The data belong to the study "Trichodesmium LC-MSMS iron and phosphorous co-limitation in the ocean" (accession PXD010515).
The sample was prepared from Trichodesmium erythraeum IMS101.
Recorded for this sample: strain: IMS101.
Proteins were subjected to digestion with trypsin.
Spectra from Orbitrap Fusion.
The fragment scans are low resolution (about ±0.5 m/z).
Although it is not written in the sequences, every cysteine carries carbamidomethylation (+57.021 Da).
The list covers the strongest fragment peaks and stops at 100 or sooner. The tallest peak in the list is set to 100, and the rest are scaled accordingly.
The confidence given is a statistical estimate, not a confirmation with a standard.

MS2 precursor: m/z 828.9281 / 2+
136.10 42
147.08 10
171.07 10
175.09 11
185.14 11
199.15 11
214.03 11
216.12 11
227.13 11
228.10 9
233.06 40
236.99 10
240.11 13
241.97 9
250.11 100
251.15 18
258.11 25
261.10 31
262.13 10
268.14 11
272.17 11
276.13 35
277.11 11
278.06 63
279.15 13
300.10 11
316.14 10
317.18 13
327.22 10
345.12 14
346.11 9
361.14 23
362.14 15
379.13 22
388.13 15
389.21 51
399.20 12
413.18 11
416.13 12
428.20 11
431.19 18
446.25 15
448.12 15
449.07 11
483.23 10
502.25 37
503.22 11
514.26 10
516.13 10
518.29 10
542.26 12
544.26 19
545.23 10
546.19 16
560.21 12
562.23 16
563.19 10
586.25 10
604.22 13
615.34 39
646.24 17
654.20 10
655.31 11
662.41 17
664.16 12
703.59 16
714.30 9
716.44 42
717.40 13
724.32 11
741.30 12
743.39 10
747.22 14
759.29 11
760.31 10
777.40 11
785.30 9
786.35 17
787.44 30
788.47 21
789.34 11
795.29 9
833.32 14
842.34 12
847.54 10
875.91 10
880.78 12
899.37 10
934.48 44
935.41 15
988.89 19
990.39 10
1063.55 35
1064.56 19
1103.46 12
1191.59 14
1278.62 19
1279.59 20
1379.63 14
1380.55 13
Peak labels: 147.08 = y1 +K, 276.13 = y2 +E, 389.21 = y3 +L, 502.25 = y4 +L, 615.34 = y5 +L, 716.44 = y6 +T, 787.44 = y7 +A, 934.48 = y8 +F, 1063.55 = y9 +E, 1191.59 = y10 +Q, 1278.62 = y11 +S, 1379.63 = y12 +T, 278.06 = b2 +NY, 379.13 = b3 +T, 258.11 = y2-H2O, 261.10 = b2-NH3, 361.14 = b3-H2O, 448.12 = b4-H2O, 250.11 = a2, 136.10 = imm Y, 503.22 = y4 iso1, 717.40 = y6 iso1, 935.41 = y8 iso1, 1064.56 = y9 iso1, 1380.55 = y12 iso1
Best match: NYTSQEFATLLLEK [99%]
Modifications: none; Molecular formula: C75H117N17O25; Precursor mass error: +0.6 ppm; Share of listed intensity explained: 45%; Organism: Trichodesmium erythraeum; Measured neutral mass: 1655.842 Da; Residues the ladder does not order: N1-Y2